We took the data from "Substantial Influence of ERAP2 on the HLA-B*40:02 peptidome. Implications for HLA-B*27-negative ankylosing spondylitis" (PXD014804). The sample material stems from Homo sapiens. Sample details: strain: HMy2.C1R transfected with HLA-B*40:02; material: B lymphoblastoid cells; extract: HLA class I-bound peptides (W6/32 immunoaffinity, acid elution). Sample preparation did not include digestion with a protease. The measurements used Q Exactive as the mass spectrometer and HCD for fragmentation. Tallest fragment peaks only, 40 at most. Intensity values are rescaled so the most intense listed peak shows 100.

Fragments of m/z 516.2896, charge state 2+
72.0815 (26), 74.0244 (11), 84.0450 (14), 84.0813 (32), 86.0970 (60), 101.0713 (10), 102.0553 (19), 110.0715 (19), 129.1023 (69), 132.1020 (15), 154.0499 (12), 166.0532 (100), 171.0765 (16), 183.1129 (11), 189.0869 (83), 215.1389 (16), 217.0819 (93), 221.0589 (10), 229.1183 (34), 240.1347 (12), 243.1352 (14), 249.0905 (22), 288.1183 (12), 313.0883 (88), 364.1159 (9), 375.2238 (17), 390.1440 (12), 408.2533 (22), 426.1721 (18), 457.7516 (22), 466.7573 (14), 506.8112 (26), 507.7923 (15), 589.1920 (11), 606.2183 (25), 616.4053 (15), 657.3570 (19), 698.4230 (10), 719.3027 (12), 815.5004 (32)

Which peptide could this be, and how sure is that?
{"SEAQKIKEV": "99%"}

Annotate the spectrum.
[(375.2238, "y3"), (616.4053, "y5"), (815.5004, "y7"), (408.2533, "y7²⁺"), (217.0819, "b2"), (288.1183, "b3"), (657.3570, "b6"), (457.7516, "b8²⁺"), (229.1183, "y2-H2O"), (189.0869, "a2"), (72.0815, "immonium V"), (84.0450, "immonium E-H2O"), (84.0813, "immonium K-NH3"), (86.0970, "immonium L/I"), (101.0713, "immonium Q"), (102.0553, "immonium E")]

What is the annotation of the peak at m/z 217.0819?
m/z: 217.0819 | Ion: b2 | Description: the first 2 residues (SE), charge 1+

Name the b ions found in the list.
b2, b3, b6 and b8.

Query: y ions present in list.
y3, y5 and y7.